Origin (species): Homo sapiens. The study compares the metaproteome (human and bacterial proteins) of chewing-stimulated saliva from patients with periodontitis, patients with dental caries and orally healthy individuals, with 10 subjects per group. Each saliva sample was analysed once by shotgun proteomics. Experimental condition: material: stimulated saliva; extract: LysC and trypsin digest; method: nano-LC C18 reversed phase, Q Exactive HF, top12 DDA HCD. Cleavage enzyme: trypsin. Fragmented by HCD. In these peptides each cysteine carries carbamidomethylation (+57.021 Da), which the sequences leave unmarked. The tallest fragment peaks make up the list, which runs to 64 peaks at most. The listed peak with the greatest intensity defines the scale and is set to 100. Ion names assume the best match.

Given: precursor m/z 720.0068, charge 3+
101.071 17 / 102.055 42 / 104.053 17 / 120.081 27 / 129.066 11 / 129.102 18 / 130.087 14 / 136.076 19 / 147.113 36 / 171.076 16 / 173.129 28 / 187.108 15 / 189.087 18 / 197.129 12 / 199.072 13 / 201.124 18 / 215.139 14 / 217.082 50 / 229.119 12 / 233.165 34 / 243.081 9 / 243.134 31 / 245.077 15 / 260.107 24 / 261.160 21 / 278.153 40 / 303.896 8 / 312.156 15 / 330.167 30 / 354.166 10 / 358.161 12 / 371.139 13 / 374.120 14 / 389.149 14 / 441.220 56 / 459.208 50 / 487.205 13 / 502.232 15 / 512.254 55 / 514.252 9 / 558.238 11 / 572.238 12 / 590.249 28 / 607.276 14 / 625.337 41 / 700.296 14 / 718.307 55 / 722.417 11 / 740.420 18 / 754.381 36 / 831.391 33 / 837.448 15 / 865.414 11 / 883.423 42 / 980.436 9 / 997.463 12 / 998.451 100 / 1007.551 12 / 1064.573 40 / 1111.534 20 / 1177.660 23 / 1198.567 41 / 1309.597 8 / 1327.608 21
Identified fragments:
ion	m/z
y1	147.11
y2	278.15
y3	441.22
y4	512.25
y5	625.34
y6	754.38
y7	883.42
y8	998.45
y9	1111.53
y10	1198.57
y11	1327.61
b2	217.08
b3	330.17
b4	459.21
b5	590.25
b6	718.31
b7	831.39
y1-H2O	129.10
y1-NH3	130.09
y7-H2O	865.41
y8-H2O	980.44
y11-H2O	1309.60
b2-H2O	199.07
b3-H2O	312.16
b5-H2O	572.24
b6-H2O	700.30
a2	189.09
SL-CO internal	173.13
SL internal	201.12
LE-CO internal	215.14
DL internal	229.12
LE internal	243.13
N[+0.9840]E internal	245.08
MQ internal	260.11
DLE internal	358.16
EMQ-H2O internal	371.14
N[+0.9840]EE internal	374.12
EMQ internal	389.15
LN[+0.9840]EE internal	487.21
LEMQ internal	502.23
immonium Q	101.07
immonium E	102.06
immonium M	104.05
immonium Y	136.08
Top hit: TDLEMQIESLN[+0.9840]EELAYMK, 0.99
Modifications: deamidation on N11; Elemental formula: C92H148N20O35S2; Calculated mass: 2156.9857 Da; Share of listed intensity explained: 78%; Observed mass: 2156.999 Da; Stretches of unproven order: T1-D2